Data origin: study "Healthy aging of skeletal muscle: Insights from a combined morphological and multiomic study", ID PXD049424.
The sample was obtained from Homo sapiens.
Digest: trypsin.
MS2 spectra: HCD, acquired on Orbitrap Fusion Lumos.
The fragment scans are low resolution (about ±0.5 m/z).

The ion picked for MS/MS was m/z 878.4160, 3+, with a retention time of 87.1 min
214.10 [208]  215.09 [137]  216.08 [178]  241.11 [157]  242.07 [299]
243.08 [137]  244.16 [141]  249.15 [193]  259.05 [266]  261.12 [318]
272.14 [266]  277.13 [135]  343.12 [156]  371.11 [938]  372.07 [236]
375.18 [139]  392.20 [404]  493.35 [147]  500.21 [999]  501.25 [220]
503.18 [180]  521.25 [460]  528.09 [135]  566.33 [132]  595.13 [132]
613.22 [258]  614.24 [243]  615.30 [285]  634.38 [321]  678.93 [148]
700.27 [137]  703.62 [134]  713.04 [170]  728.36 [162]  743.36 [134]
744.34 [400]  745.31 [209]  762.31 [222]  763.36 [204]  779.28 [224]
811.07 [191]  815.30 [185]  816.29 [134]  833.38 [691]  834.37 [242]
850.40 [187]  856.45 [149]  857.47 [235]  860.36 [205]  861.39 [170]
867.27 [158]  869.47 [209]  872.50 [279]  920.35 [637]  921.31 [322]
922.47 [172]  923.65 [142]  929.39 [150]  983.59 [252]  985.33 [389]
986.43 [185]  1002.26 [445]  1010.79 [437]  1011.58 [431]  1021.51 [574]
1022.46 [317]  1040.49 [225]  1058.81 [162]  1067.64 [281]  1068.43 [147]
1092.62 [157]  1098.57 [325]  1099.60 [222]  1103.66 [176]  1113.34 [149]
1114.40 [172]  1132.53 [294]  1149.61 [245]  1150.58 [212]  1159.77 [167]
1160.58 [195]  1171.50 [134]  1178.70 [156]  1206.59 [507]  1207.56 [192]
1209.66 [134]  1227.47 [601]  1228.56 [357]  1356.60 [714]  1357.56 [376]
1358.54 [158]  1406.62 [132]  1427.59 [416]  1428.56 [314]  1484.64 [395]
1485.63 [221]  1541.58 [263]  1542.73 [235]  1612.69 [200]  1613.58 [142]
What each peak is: 392.20: y3+, 521.25: y4+, 261.12: y4++, 703.62: y14++, 1010.79: y19++, 743.36: b13++, 375.18: y3-NH3+, 503.18: y4-H2O+, 872.50: parent-H2O+++
Peptide matches: {"ELEELSERLEEAGGASAGQREGC[Carbamidomethyl]R": "good"}
Modified residues: carbamidomethylation on C23
Mass error: +4.3 ppm
Bond coverage: 5 of 23
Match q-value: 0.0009
From protein: Myosin-7B (MYH7B, A7E2Y1)
Protein positions: 1191-1214
Observed mass: 2632.226 Da